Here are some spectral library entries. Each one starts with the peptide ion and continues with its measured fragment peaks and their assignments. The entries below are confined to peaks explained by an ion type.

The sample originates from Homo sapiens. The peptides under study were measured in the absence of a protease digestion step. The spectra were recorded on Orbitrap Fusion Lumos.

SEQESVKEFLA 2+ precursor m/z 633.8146
1064.495 : 100 b9; 120.081 : 54 F immonium; 917.425 : 50 b8; 1032.540 : 43 y9-H2O; 1036.498 : 42 a9; 217.083 : 31 b2
922.491 : 30 y8; 793.449 : 28 y7; 189.088 : 27 a2; 607.348 : 20 y5; 1050.551 : 18 y9; 345.142 : 17 b3
203.140 : 17 y2; 518.300 : 15 KEFL internal; 1033.525 : 14 y9-NH3; 102.055 : 13 E immonium; 688.407 : 13 y6-H2O; 642.276 : 13 b6-H2O
101.071 : 13 Q immonium
P(correct): 99%

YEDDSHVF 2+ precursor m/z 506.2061
136.076 : 100 Y immonium; 719.302 : 67 y6; 265.119 : 60 a2; 848.345 : 53 y7; 455.154 : 33 DDSH internal; 293.114 : 21 b2
747.261 : 19 b6; 830.334 : 19 y7-H2O; 719.266 : 10 a6; 110.072 : 10 H immonium; 489.247 : 10 y4; 604.274 : 9 y5
402.215 : 9 y3; 120.081 : 8 F immonium
P(correct): 99%

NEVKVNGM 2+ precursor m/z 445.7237
647.357 : 100 y6; 548.288 : 72 y5; 216.099 : 49 a2; 531.261 : 49 y5-NH3; 244.094 : 42 b2; 150.059 : 34 y1
207.081 : 23 y2; 226.083 : 20 b2-H2O; 630.331 : 20 y6-NH3; 104.053 : 12 M immonium; 343.162 : 12 b3; 228.171 : 12 VK internal
102.055 : 12 E immonium; 776.399 : 11 y7; 402.182 : 10 y4-H2O; 570.327 : 10 b5; 304.097 : 9 y3-NH3; 327.240 : 9 VKV internal
758.389 : 8 y7-H2O; 403.166 : 8 y4-NH3
P(correct): 99%